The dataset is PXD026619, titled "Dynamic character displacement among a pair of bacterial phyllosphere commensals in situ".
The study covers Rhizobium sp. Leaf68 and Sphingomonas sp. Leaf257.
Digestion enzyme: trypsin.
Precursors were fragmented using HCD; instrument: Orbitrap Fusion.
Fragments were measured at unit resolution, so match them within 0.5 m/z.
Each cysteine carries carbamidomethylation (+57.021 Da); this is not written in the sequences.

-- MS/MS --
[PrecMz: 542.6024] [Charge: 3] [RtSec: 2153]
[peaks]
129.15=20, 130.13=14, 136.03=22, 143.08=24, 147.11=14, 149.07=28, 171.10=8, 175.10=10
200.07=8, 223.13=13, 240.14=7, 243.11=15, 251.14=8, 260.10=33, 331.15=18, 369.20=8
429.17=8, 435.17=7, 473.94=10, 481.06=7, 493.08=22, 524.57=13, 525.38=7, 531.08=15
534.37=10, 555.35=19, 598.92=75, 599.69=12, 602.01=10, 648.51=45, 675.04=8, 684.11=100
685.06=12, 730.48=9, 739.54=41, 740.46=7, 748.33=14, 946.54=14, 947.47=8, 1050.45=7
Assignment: MQAVSYSEARENLK (prob. 0.99)
PTMs: none
Monoisotopic mass: 1624.7879 Da
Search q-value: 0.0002
Peak assignments: 129.15 y1-H2O, 136.03 immonium Y, 147.11 y1, 243.11 b2-NH3 or y2-NH3, 260.10 b2 or y2, 331.15 b3, 473.94 y8^2, 555.35 y9^2, 598.92 y10^2, 648.51 y11^2, 675.04 b12-H2O^2 or y12-H2O^2, 684.11 y12^2 or b12^2, 730.48 y6, 748.33 y13^2, 946.54 y8, 947.47 y8 13C